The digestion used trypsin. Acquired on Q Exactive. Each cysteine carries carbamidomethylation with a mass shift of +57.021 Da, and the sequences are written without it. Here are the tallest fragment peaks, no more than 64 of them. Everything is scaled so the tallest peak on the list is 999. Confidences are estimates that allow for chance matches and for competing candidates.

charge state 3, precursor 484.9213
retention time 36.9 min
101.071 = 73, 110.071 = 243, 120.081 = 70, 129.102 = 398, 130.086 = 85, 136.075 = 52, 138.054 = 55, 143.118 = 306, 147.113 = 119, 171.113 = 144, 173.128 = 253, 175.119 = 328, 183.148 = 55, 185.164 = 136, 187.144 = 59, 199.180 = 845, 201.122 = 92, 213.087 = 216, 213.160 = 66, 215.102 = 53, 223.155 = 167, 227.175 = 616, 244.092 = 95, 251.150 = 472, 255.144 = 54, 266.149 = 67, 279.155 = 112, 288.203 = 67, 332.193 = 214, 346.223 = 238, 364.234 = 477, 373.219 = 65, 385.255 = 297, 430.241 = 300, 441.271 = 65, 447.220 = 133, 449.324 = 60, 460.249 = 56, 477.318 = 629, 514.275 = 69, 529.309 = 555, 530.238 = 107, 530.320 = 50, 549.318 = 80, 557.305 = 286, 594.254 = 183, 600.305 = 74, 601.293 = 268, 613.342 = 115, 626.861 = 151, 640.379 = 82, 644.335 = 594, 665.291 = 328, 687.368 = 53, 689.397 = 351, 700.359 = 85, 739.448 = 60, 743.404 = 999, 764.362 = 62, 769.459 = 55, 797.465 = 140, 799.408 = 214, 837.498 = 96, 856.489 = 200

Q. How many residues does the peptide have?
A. It contains 13 residues.

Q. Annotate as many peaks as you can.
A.
147.113: y1+
332.193: y3+
447.220: y4+
594.254: y5+
665.291: y6+
764.362: y7+
251.150: b2+
364.234: b3+
477.318: b4+
689.397: b6+
129.102: y1-H2O+
130.086: y1-NH3+
601.293: y6-CH4SO+
700.359: y7-CH4SO+
346.223: b3-H2O+
223.155: a2+
449.324: a4+
101.071: immonium Q
110.071: immonium H

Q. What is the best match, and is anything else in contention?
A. HLIIPDVAM(+15.99)DGQK - firm

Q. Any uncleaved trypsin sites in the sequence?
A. None were missed.

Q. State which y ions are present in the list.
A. y1, y3, y4, y5, y6 and y7.

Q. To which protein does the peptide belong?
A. Probable adenylyltransferase/sulfurtransferase MoeZ (moeB, Q0RD00), residues 24 to 36.

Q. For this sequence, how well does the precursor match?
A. Compared with the calculated m/z (484.9220), the error amounts to -1.5 ppm.